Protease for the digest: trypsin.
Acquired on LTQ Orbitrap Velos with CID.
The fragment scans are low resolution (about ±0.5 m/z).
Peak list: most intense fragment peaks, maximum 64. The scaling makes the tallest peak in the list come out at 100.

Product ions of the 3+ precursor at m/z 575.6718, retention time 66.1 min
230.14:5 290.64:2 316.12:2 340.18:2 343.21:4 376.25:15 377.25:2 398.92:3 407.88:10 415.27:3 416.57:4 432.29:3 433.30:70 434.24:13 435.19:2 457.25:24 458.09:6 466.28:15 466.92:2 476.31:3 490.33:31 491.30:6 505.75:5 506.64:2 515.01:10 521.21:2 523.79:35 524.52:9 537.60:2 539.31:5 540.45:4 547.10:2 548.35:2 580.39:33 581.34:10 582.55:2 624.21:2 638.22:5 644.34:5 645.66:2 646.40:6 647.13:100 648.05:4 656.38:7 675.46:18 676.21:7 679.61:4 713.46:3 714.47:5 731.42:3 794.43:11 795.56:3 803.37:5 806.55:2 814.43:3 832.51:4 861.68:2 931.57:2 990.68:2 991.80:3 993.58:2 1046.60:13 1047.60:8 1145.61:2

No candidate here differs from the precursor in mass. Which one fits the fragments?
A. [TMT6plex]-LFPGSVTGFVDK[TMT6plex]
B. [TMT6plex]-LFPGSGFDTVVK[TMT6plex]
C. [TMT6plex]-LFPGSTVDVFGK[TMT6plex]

C - [TMT6plex]-LFPGSTVDVFGK[TMT6plex]. b and y ions matched: 8 for A, 6 for B and 15 for C.

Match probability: 0.99
Peak annotations: y1 (376.25), y2 (433.30), y3 (580.39), y4++ (340.18), y5 (794.43), b1 (343.21), b2 (490.33), b4 (644.34), b5 (731.42), b6 (832.51), b7 (931.57), b7++ (466.28), b8 (1046.60), b8++ (523.79), b9 (1145.61), b10++ (647.13), b11++ (675.46), y2-H2O (415.27), b5-H2O (713.46), b6-H2O (814.43), b6-H2O++ (407.88), b7-H2O++ (457.25), b8-H2O++ (515.01), y1 iso1 (377.25), y2 iso1 (434.24), b2 iso1 (491.30), y3 iso1 (581.34), y5 iso1 (795.56), b8 iso1 (1047.60)